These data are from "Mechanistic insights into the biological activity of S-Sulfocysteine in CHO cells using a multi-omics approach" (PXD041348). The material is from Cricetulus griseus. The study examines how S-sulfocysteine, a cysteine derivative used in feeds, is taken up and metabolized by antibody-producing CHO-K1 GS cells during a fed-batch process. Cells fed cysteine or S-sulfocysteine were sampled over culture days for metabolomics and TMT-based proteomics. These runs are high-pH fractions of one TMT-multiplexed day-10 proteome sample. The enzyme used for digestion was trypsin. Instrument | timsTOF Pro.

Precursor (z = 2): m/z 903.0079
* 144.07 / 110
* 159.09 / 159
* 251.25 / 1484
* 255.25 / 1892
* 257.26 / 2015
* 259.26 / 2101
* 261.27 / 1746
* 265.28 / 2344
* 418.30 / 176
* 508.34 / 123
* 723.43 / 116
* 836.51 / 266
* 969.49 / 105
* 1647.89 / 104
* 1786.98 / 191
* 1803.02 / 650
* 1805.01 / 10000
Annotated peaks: 508.34 is y(2) +GK[TMTpro], 723.43 is y(4) +SQ, 836.51 is y(5) +L, 418.30 is b(1) +[TMTpro]-I, 969.49 is b(5), 1805.01 is prec, 159.09 is immonium W
Sequence: [TMTpro]-IYWSDLSQGK[TMTpro] [90%]
Mods: a TMTpro tag on the N-terminus and a TMTpro tag on K10
Chemical formula: C71[13C]14H131N15[15N]4O23
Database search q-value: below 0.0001
Observed mass: 1804.001 Da
Order taken from the database: Y2-D5, S7-Q8, G9-K10